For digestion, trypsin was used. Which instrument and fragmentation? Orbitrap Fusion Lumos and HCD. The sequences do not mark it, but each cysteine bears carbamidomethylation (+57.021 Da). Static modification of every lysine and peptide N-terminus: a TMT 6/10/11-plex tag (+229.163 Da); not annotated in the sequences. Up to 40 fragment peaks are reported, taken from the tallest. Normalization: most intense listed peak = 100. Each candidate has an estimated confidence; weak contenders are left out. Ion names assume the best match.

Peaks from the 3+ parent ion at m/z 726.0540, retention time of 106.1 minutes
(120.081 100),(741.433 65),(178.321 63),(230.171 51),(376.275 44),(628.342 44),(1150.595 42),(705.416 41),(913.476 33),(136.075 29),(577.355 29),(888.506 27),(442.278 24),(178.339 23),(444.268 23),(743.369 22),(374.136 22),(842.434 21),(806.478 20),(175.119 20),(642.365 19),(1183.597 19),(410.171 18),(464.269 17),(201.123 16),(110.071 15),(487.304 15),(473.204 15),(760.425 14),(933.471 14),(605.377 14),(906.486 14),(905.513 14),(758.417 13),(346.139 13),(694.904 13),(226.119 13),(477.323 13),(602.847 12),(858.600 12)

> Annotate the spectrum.
175.119 -> y1 +R, 442.278 -> y4 +PLG, 628.342 -> y6 +GE, 743.369 -> y7 +D, 842.434 -> y8 +V, 913.476 -> y9 +A, 444.268 -> b2 +VN(deam), 642.365 -> b4 +PT, 741.433 -> b5 +V, 888.506 -> b6 +F, 1150.595 -> b8 +FD, 201.123 -> int TV, 410.171 -> int FFD, 120.081 -> immonium F, 230.171 -> whole tag

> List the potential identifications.
1. VN(deam)PTVFFDIAVDGEPLGR, probability 0.98

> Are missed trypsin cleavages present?
None present.

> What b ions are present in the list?
b2, b4, b5, b6 and b8.